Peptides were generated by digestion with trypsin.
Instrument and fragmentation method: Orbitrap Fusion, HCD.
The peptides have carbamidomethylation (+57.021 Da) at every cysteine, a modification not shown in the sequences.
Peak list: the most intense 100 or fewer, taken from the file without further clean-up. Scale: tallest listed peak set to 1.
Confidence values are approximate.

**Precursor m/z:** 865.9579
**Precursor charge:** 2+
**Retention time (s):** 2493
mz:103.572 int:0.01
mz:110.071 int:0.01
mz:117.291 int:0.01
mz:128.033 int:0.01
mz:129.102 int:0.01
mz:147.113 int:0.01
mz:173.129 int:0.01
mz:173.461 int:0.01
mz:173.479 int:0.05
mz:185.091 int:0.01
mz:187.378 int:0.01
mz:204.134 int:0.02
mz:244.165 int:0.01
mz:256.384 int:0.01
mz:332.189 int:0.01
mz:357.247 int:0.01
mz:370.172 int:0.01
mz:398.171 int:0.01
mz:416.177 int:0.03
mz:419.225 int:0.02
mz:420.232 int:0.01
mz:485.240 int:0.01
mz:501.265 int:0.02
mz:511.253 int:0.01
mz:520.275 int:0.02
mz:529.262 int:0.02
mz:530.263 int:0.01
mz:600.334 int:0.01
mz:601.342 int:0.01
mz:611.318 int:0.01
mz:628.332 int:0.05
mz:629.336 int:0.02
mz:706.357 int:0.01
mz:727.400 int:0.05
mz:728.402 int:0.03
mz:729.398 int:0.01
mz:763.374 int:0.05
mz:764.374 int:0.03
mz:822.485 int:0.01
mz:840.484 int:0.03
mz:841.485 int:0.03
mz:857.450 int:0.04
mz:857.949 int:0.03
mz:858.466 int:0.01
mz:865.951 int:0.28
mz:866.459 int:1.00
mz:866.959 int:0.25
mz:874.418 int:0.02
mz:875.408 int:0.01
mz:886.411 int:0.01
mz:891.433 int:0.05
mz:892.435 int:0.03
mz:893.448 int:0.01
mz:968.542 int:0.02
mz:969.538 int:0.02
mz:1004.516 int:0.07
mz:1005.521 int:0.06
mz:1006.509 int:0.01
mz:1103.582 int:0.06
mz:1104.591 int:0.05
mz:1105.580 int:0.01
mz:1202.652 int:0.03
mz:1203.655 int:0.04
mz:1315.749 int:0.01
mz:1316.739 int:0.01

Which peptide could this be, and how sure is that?
KGDDIVVIQGWTSGAGK (99%)

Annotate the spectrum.
y1-H2O = 129.102, y1 = 147.113, y2 = 204.134, y4 = 332.189, b4-H2O = 398.171, b4 = 416.177, y5 = 419.225, y5 isotope = 420.232, a5 = 501.265, b5-H2O = 511.253, y6 = 520.275, b5 = 529.262, b5 isotope = 530.263, a6 = 600.334, a6 isotope = 601.342, b6 = 628.332, b6 isotope = 629.336, y7 = 706.357, b7 = 727.400, b7 isotope = 728.402, y8 = 763.374, y8 isotope = 764.374, b8 = 840.484, b8 isotope = 841.485, parent-NH3^2 = 857.450, parent-NH3^2 isotope = 857.949, y9 = 891.433, y9 isotope = 892.435, b9 = 968.542, b9 isotope = 969.538, y10 = 1004.516, y10 isotope = 1005.521, y11 = 1103.582, y11 isotope = 1104.591, y12 = 1202.652, y12 isotope = 1203.655, y13 = 1315.749

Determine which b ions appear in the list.
b4, b5, b6, b7, b8 and b9.

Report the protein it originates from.
Pyruvate kinase (pyk1, B6K173), residues 486 to 502.

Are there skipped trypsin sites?
n = 1; after K1.